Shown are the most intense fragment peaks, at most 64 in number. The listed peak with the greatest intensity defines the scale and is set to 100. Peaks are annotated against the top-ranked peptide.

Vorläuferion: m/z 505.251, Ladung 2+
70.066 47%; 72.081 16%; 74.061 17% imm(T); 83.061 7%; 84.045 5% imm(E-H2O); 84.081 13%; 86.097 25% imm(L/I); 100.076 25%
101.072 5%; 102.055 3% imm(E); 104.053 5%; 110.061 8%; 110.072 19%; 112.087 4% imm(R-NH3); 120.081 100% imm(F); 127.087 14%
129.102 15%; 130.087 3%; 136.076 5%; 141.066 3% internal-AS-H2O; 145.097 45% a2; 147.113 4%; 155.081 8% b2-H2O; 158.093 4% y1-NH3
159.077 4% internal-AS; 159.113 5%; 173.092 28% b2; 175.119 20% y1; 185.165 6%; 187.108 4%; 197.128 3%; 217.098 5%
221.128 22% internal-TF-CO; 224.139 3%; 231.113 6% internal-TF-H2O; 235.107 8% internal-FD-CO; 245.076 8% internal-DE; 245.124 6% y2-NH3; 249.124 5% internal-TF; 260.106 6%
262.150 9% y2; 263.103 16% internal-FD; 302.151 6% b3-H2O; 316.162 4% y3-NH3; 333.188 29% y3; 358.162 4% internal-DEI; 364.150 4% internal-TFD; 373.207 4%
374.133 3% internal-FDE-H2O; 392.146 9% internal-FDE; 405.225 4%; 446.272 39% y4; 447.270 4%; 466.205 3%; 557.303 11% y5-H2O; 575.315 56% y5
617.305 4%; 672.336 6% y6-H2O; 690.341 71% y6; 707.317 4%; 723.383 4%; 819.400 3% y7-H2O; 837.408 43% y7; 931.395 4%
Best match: ATFDEIASR, probability 99%
Modifications: none; Chemical formula: C43H68N12O16; Intensity explained: 72%; Backbone bonds with an ion: 7 of 8; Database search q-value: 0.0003; Protein match: Calreticulin (M513_04102, A0A085NG03); Position in protein: 368-376; Observed mass: 1008.487 Da

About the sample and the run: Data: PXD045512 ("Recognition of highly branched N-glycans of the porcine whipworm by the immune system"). The biological source of the sample is Trichuris suis. Proteins were cut into peptides with trypsin. Source instrument: Q Exactive.